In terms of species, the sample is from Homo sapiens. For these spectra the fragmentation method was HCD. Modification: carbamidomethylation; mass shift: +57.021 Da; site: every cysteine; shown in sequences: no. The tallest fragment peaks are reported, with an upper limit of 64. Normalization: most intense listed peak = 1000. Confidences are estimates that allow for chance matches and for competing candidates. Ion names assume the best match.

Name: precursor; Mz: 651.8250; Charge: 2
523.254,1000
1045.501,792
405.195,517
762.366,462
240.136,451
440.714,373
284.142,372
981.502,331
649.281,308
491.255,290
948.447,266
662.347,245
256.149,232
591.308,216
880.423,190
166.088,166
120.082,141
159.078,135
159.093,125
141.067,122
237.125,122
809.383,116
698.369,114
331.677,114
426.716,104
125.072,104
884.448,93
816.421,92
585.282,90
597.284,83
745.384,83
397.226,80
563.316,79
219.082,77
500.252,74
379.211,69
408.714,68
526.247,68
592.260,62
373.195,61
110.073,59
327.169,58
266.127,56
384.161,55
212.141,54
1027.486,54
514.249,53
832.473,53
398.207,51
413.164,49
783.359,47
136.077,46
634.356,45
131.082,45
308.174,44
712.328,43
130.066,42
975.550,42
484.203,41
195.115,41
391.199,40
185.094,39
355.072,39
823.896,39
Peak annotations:
* 110.07 = H immonium
* 120.08 = F immonium
* 131.08 = a2
* 141.07 = b2-H2O
* 159.08 = b2
* 159.09 = W immonium
* 166.09 = y1
* 219.08 = internal AM[Oxidation]
* 237.13 = y2
* 240.14 = b3-H2O
* 266.13 = internal GHA
* 284.14 = internal PW
* 308.17 = internal LGH
* 379.21 = internal LGHA
* 384.16 = y3
* 391.20 = y4-CH4SO
* 397.23 = internal PWL
* 413.16 = internal GHAM[Oxidation]
* 491.26 = y9-CH4SO 2+
* 523.25 = y9 2+
* 585.28 = y6-CH4SO
* 591.31 = internal PWLGH
* 592.26 = y5
* 649.28 = y6
* 662.35 = internal PWLGHA
* 698.37 = y7-CH4SO
* 762.37 = y7
* 884.45 = y8-CH4SO
* 948.45 = y8
* 981.50 = y9-CH4SO
* 1045.50 = y9
Ranking: {"GTVPWLGHAM[Oxidation]AF": "99%"}
Chemical formula: C61H87N15O15S; Precursor error: +9.8 ppm; Matched intensity: 67%; Cleavages seen: 9 of 11; Measured neutral mass: 1301.635 Da